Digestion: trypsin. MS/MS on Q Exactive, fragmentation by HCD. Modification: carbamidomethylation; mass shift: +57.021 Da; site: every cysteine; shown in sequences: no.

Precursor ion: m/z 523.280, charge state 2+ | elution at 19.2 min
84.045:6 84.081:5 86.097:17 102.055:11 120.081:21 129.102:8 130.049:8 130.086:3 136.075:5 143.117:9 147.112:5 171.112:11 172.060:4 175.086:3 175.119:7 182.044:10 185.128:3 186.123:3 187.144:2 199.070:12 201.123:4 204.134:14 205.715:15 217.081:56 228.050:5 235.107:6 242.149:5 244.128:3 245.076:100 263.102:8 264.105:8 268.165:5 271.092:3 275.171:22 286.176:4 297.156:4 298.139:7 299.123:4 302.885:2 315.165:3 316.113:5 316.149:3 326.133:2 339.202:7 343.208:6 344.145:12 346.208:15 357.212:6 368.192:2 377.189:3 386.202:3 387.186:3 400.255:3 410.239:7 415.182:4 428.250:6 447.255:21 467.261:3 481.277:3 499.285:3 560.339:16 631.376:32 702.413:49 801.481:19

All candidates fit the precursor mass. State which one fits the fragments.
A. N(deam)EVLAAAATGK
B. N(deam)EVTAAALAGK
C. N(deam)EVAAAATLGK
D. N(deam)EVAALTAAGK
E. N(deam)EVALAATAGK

Pick D, N(deam)EVAALTAAGK.

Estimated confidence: highly likely, 95%
Labelled peaks: {"b2": 245.076, "a2": 217.081, "y8": 702.413, "y7": 631.376, "y3": 275.171, "y5": 447.255, "y9": 801.481, "imm. L/I": 86.097, "y6": 560.339, "y4": 346.208, "y2": 204.134, "b3": 344.145, "imm. E": 102.055, "internal VA": 171.112, "internal VA-CO": 143.117, "y1-H2O": 129.102, "imm. E-H2O": 84.045, "internal AALT": 357.212, "y1": 147.112, "b2-NH3": 228.050, "imm. K-NH3": 84.081, "internal ALT-H2O": 268.165, "internal VAA": 242.149, "b4": 415.182, "internal ALT": 286.176, "y2-H2O": 186.123, "a3": 316.149, "internal AL": 185.128, "a4": 387.186, "internal TAA": 244.128, "y1-NH3": 130.086, "b3-H2O": 326.133}